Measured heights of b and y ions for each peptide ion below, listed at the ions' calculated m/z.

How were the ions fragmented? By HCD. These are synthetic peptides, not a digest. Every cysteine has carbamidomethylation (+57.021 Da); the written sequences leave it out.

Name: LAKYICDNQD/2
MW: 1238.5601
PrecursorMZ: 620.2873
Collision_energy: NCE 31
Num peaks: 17
134.045 140 y1
185.128 543 b2
262.103 491 y2
313.223 333 b3
376.146 175 y3
432.718 88 b7^2+
476.287 999 b4
489.739 333 b8^2+
491.173 53 y4
553.769 245 b9^2+
589.371 964 b5
651.204 333 y5
749.401 350 b6
864.428 386 b7
978.471 315 b8
1055.446 280 y8
1126.483 123 y9

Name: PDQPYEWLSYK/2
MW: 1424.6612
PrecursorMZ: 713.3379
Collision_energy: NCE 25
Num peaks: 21
147.113 50 y1
213.087 240 b2
310.176 60 y2
341.146 789 b3
397.208 160 y3
438.198 30 b4
494.742 10 y7^2+
510.292 90 y4
543.269 50 y8^2+
601.262 30 b5
607.298 70 y9^2+
696.372 150 y5
730.304 60 b6
825.414 70 y6
916.384 30 b7
988.477 90 y7
1029.468 30 b8
1085.530 999 y8
1116.500 20 b9
1213.589 100 y9
1328.616 130 y10

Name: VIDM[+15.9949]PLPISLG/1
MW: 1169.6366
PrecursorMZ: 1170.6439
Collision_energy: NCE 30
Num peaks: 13
213.160 70 b2
276.155 100 y3
328.187 460 b3
475.222 929 b4
486.292 999 y5
572.275 529 b5
599.376 40 y6
685.359 529 b6
696.429 290 y7
782.412 90 b7
895.496 150 b8
982.528 50 b9
1095.612 40 b10

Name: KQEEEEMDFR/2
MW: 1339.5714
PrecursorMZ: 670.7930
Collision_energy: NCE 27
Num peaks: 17
175.119 40 y1
257.161 60 b2
322.187 999 y2
386.203 50 b3
437.214 40 y3
515.246 30 b4
568.255 70 y4
606.745 50 y9^2+
644.289 30 b5
697.297 80 y5
773.331 30 b6
826.340 110 y6
904.372 20 b7
955.383 130 y7
1019.399 460 b8
1084.425 430 y8
1212.484 290 y9

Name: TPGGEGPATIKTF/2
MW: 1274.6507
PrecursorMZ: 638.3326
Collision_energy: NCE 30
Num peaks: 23
166.086 150 y1
199.108 290 b2
256.129 110 b3
267.134 619 y2
313.151 110 b4
389.229 30 y7^2+
395.229 559 y3
442.193 240 b5
499.215 90 b6
505.269 290 b11^2+
508.313 150 y4
539.282 40 y11^2+
555.793 529 b12^2+
587.809 999 y12^2+
609.361 110 y5
667.305 200 b8
768.352 320 b9
834.472 240 y8
881.436 519 b10
963.515 50 y9
1009.531 220 b11
1020.536 100 y10
1077.557 370 y11

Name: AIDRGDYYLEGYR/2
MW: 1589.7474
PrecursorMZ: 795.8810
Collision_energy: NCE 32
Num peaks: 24
175.119 420 y1
185.128 100 b2
300.155 80 b3
338.182 50 y2
395.204 759 y3
456.257 170 b4
524.246 120 y4
598.783 20 b10^2+
627.293 20 b11^2+
628.305 719 b6
637.330 160 y5
646.307 999 y10^2+
703.820 100 y11^2+
760.362 20 y12^2+
791.368 130 b7
800.394 170 y6
954.432 270 b8
963.457 769 y7
1067.516 200 b9
1078.484 80 y8
1135.505 420 y9
1196.558 470 b10
1253.580 190 b11
1416.643 110 b12

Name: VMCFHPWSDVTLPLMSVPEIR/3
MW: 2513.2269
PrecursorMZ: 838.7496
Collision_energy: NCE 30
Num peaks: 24
175.119 50 y1
231.116 30 b2
288.203 100 y2
391.147 30 b3
514.298 390 y4
521.292 380 y9^2+
577.834 40 y10^2+
580.736 70 b9^2+
613.367 120 y5
675.274 110 b5
680.794 40 b11^2+
700.399 380 y6
737.336 40 b12^2+
831.439 519 y7
842.405 10 b14^2+
944.523 160 y8
958.406 20 b7
1041.576 999 y9
1045.438 10 b8
1154.660 30 y10
1160.465 120 b9
1259.534 80 b10
1360.581 120 b11
1473.665 170 b12

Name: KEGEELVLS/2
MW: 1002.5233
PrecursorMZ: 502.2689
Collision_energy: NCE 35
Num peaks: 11
106.050 470 y1
219.134 939 y2
258.145 80 b2
287.129 10 b5^2+
315.166 20 b3
343.671 20 b6^2+
444.209 70 b4
573.251 230 b5
686.336 729 b6
785.404 999 b7
898.488 80 b8